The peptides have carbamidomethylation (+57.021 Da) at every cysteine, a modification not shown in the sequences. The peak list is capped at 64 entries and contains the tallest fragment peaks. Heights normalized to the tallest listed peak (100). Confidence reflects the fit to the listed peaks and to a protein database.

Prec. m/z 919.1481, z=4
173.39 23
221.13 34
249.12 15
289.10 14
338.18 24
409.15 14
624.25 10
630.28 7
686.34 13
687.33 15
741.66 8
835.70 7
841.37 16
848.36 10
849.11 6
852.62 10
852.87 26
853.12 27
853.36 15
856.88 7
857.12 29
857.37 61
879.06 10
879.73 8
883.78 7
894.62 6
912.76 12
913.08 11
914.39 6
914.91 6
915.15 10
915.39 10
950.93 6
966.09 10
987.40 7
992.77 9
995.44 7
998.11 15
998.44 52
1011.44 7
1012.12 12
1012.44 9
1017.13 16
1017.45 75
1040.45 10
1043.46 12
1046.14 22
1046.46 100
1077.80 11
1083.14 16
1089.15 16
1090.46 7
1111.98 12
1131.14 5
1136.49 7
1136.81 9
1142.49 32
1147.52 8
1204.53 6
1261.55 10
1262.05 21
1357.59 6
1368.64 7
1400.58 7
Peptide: TFCQSGPCTINNAHNTESFTFYTGNHPHN[+0.9840]YR 0.65 or TFCQSGPCTINNAHNTESFTFYTGN[+0.9840]HPHNYR 0.30
From protein: Uncharacterized protein (FEAC_24950, A0A0D8FU75) | Location: 163-193
Assignments for the leading candidate:
173.39 23 unknown
221.13 34 a2
249.12 15 b2
289.10 14 CQ internal
338.18 24 y2
409.15 14 b3
624.25 10 b5
630.28 7 y10^2+
686.34 13 unknown
687.33 15 y5
741.66 8 y18^3+
835.70 7 unknown
841.37 16 y21^3+
848.36 10 unknown
849.11 6 unknown
852.62 10 unknown
852.87 26 unknown
853.12 27 unknown
853.36 15 unknown
856.88 7 unknown
857.12 29 y29^4+
857.37 61 y29^4+ M+1
879.06 10 y22^3+
879.73 8 unknown
883.78 7 unknown
894.62 6 unknown
912.76 12 y23^3+
913.08 11 unknown
914.39 6 unknown
914.91 6 precursor-17^4+
915.15 10 precursor-17^4+ M+1
915.39 10 unknown
950.93 6 unknown
966.09 10 y24^3+
987.40 7 unknown
992.77 9 unknown
995.44 7 y8
998.11 15 unknown
998.44 52 y25^3+
1011.44 7 unknown
1012.12 12 unknown
1012.44 9 unknown
1017.13 16 unknown
1017.45 75 y26^3+
1040.45 10 unknown
1043.46 12 y17^2+
1046.14 22 unknown
1046.46 100 y27^3+
1077.80 11 unknown
1083.14 16 unknown
1089.15 16 y28^3+
1090.46 7 unknown
1111.98 12 y18^2+
1131.14 5 unknown
1136.49 7 unknown
1136.81 9 unknown
1142.49 32 y29^3+
1147.52 8 y19^2+
1204.53 6 y20^2+
1261.55 10 y21^2+
1262.05 21 y21^2+ M+1
1357.59 6 unknown
1368.64 7 unknown
1400.58 7 unknown

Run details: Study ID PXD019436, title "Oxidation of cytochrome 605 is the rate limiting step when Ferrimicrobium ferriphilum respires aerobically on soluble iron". The sample was obtained from Ferrimicrobium acidiphilum DSM 19497. Conditions of this sample: run type: fraction series; strain: DSM 19497; material: cells; fraction: basic reverse phase fraction 11. Proteolysis: trypsin. Instrument used: Orbitrap Fusion. Fragmentation used: HCD.